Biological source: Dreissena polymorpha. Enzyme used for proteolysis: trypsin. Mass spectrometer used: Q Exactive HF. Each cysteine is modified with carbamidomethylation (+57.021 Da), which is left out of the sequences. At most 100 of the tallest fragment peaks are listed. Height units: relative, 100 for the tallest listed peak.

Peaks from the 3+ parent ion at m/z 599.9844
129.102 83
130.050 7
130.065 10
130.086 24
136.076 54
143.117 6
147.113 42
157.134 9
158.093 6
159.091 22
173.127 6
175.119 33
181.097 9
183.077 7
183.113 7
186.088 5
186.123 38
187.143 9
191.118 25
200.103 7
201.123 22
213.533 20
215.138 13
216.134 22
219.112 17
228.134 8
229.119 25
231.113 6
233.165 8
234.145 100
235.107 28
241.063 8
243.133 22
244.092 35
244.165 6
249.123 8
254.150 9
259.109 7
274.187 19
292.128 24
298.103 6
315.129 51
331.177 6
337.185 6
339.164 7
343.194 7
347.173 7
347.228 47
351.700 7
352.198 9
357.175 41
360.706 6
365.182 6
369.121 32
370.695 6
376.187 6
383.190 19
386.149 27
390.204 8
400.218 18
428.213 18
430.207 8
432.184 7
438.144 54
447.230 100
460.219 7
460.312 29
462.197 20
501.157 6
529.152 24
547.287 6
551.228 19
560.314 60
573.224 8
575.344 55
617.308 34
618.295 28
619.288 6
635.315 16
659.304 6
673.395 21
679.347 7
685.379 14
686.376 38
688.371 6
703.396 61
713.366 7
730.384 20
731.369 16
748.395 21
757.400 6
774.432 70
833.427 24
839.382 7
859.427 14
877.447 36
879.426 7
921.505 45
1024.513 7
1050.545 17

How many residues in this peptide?
Residues: 16.

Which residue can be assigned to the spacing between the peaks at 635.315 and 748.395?
Observed difference: 113.080. Matching residue: leucine or isoleucine (L/I). Residue mass: 113.084.

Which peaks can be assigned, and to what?
147.11	y1+
234.15	y2+
347.23	y3+
460.31	y4+
575.34	y5+
703.40	y6+
352.20	y6++
774.43	y7+
921.51	y8+
1050.55	y9+
186.12	b2+
635.32	b6+
748.40	b7+
877.45	b8+
1024.51	b9+
129.10	y1-H2O+
130.09	y1-NH3+
216.13	y2-H2O+
685.38	y6-H2O+
686.38	y6-NH3+
343.19	y6-H2O++
757.40	y7-NH3+
331.18	b3-H2O+
460.22	b4-NH3+
617.31	b6-H2O+
618.30	b6-NH3+
730.38	b7-H2O+
731.37	b7-NH3+
859.43	b8-H2O+
158.09	internal QG-CO
173.13	internal IS-CO
183.11	internal IS-H2O
186.09	internal QG
187.14	internal TI-CO
191.12	internal FA-CO
200.10	internal AQ
201.12	internal IS
215.14	internal TI
219.11	internal FA
229.12	internal DI
243.13	internal IE
244.09	internal QD
292.13	internal YQ
315.13	internal AQD
347.17	internal FAQ
357.18	internal QDI
390.20	internal IEF
400.22	internal QGTI
428.21	internal AQDI
462.20	internal FAQD
136.08	imm(Y)

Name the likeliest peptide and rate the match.
* GKYQGTIEFAQDIISK [0.99]

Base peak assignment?
That peak, m/z 234.145, is y2+: the last 2 residues (SK), charge 1+.

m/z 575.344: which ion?
That's y5+ at m/z 575.344, in other words the last 5 residues (DIISK), charge 1+.

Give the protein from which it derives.
VWFD domain-containing protein (DPMN_085264, A0A9D3YFR2), residues 2475 to 2490.

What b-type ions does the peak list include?
b2, b6, b7, b8 and b9.